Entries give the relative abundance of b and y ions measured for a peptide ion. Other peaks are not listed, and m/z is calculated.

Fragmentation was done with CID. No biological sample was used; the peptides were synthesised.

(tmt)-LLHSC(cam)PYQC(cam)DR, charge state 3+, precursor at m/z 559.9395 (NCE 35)
```text
175.119; 8 [y1]
290.146; 1 [y2]
297.202; 23 [b3(2+)]
340.718; 25 [b4(2+)]
343.254; 9 [b1]
371.153; 1 [y5(2+)]
419.679; 40 [y6(2+)]
420.734; 28 [b5(2+)]
450.177; 10 [y3]
456.338; 34 [b2]
469.260; 3 [b6(2+)]
499.695; 8 [y7(2+)]
543.211; 7 [y8(2+)]
578.235; 23 [y4]
593.397; 33 [b3]
611.740; 5 [y9(2+)]
614.821; 7 [b8(2+)]
668.282; 2 [y10(2+)]
680.429; 15 [b4]
694.836; 7 [b9(2+)]
741.298; 14 [y5]
752.350; 31 [b10(2+)]
838.351; 100 [y6]
840.460; 22 [b5]
998.382; 7 [y7]
1085.414; 5 [y8]
```

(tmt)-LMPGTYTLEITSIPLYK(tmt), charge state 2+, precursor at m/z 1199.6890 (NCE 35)
```text
343.254; 3 [b1]
376.276; 5 [y1]
474.295; 14 [b2]
539.339; 10 [y2]
628.369; 1 [b4]
652.423; 3 [y3]
729.417; 6 [b5]
749.476; 100 [y4]
862.560; 9 [y5]
892.480; 8 [b6]
949.592; 12 [y6]
963.045; 1 [y15(2+)]
993.528; 6 [b7]
1028.566; 2 [y16(2+)]
1050.640; 21 [y7]
1106.612; 8 [b8]
1163.724; 17 [y8]
1235.654; 17 [b9]
1292.766; 9 [y9]
1348.738; 20 [b10]
1405.850; 5 [y10]
1449.786; 10 [b11]
1506.898; 6 [y11]
1536.818; 7 [b12]
1649.902; 9 [b13]
1669.961; 3 [y12]
1828.031; 1 [y14]
1860.039; 1 [b15]
1925.083; 15 [y15]
```

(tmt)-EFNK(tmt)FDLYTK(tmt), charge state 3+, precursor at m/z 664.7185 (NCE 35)
```text
359.213; 3 [b1]
376.276; 3 [y1]
477.323; 6 [y2]
489.295; 5 [b4(2+)]
506.281; 1 [b2]
562.829; 5 [b5(2+)]
620.324; 100 [b3]
640.387; 7 [y3]
676.884; 6 [b7(2+)]
686.916; 2 [y7(2+)]
743.937; 4 [y8(2+)]
753.471; 32 [y4]
758.416; 7 [b8(2+)]
808.940; 4 [b9(2+)]
817.471; 10 [y9(2+)]
868.498; 3 [y5]
1015.566; 2 [y6]
```

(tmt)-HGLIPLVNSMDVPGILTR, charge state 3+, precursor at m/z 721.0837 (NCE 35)
```text
276.167; 2 [y2]
325.713; 1 [b4(2+)]
328.708; 2 [y6(2+)]
367.229; 1 [b1]
374.239; 5 [b5(2+)]
389.251; 10 [y3]
424.251; 3 [b2]
430.781; 15 [b6(2+)]
480.316; 15 [b7(2+)]
502.335; 1 [y4]
537.335; 22 [b3]
559.356; 3 [y5]
580.853; 32 [b9(2+)]
601.814; 3 [y11(2+)]
646.373; 9 [b10(2+)]
650.419; 48 [b4]
651.348; 15 [y12(2+)]
656.409; 100 [y6]
703.887; 79 [b11(2+)]
747.471; 7 [b5]
753.421; 100 [b12(2+)]
755.477; 16 [y7]
756.416; 26 [y14(2+)]
801.947; 4 [b13(2+)]
812.958; 1 [y15(2+)]
830.458; 4 [b14(2+)]
860.556; 9 [b6]
870.504; 36 [y8]
887.000; 20 [b15(2+)]
943.542; 8 [b16(2+)]
959.624; 12 [b7]
994.066; 2 [b17(2+)]
1001.545; 14 [y9]
1073.667; 1 [b8]
1088.577; 9 [y10]
1202.620; 9 [y11]
1301.688; 1 [y12]
```

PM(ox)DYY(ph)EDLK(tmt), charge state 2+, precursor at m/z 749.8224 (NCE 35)
```text
245.095; 5 [b2]
360.122; 9 [b3]
376.276; 43 [y1]
488.733; 2 [y5(2+)]
489.360; 36 [y2]
523.186; 6 [b4]
570.265; 23 [y6(2+)]
604.387; 12 [y3]
627.778; 2 [y7(2+)]
701.296; 100 [y8(2+)]
733.429; 35 [y4]
766.215; 7 [b5]
895.258; 5 [b6]
976.459; 16 [y5]
1010.285; 20 [b7]
1123.369; 8 [b8]
1139.522; 14 [y6]
1254.549; 15 [y7]
```

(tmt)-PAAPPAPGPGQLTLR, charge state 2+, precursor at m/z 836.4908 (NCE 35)
```text
398.260; 31 [b2]
469.297; 53 [b3]
502.335; 1 [y4]
505.293; 1 [y10(2+)]
566.350; 3 [b4]
602.346; 13 [y12(2+)]
673.383; 2 [y14(2+)]
734.440; 12 [b6]
784.468; 4 [y7]
841.489; 2 [y8]
888.514; 2 [b8]
938.542; 15 [y9]
1009.579; 3 [y10]
1106.632; 9 [y11]
1170.647; 1 [b11]
1203.684; 100 [y12]
1274.722; 9 [y13]
1345.759; 2 [y14]
1497.863; 3 [b14]
```

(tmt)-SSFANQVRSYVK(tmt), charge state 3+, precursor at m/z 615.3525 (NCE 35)
```text
188.642; 3 [y1(2+)]
317.202; 16 [b1]
376.276; 75 [y1]
404.234; 16 [b2]
441.274; 6 [y5(2+)]
475.344; 59 [y2]
490.808; 12 [y6(2+)]
551.303; 62 [b3]
554.837; 9 [y7(2+)]
560.309; 34 [b8(2+)]
603.825; 28 [b9(2+)]
622.340; 41 [b4]
638.407; 41 [y3]
647.377; 12 [y9(2+)]
685.357; 38 [b10(2+)]
720.912; 41 [y10(2+)]
725.440; 100 [y4]
734.891; 50 [b11(2+)]
736.383; 41 [b5]
764.428; 62 [y11(2+)]
864.441; 88 [b6]
881.541; 3 [y5]
963.510; 28 [b7]
980.609; 6 [y6]
```

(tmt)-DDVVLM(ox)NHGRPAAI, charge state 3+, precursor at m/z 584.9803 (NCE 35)
```text
345.197; 8 [b1]
361.209; 23 [y7(2+)]
371.229; 23 [y4]
418.230; 15 [y8(2+)]
460.224; 46 [b2]
491.748; 19 [y9(2+)]
527.330; 15 [y5]
548.290; 38 [y10(2+)]
559.292; 46 [b3]
613.805; 8 [b9(2+)]
647.358; 19 [y12(2+)]
658.361; 100 [b4]
691.856; 54 [b10(2+)]
721.410; 35 [y7]
771.445; 54 [b5]
775.901; 12 [b12(2+)]
811.420; 27 [b13(2+)]
835.453; 35 [y8]
918.480; 23 [b6]
982.489; 8 [y9]
1032.523; 12 [b7]
```

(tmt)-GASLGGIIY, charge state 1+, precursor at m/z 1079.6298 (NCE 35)
```text
358.229; 5 [b2]
445.261; 13 [b3]
558.345; 16 [b4]
615.366; 18 [b5]
672.388; 65 [b6]
785.472; 100 [b7]
898.556; 93 [b8]
```

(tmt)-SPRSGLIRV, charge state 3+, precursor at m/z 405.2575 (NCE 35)
```text
285.682; 100 [b3(2+)]
317.202; 50 [b1]
387.271; 75 [y3]
414.255; 75 [b2]
470.793; 100 [b7(2+)]
557.377; 50 [y5]
644.409; 50 [y6]
```

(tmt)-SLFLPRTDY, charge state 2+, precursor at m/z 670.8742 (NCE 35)
```text
317.202; 4 [b1]
430.286; 4 [b2]
472.300; 7 [b6(2+)]
522.824; 4 [b7(2+)]
577.355; 10 [b3]
580.337; 100 [b8(2+)]
651.310; 6 [y5]
690.439; 17 [b4]
764.394; 3 [y6]
911.462; 6 [y7]
1024.546; 4 [y8]
```

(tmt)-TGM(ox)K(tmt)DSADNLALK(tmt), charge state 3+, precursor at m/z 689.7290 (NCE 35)
```text
376.276; 29 [y1]
489.360; 29 [y2]
504.283; 57 [b5(2+)]
560.397; 43 [y3]
640.831; 100 [b8(2+)]
697.853; 14 [b9(2+)]
754.395; 43 [b10(2+)]
787.524; 86 [y5]
789.914; 43 [b11(2+)]
846.456; 14 [b12(2+)]
1060.620; 43 [y8]
```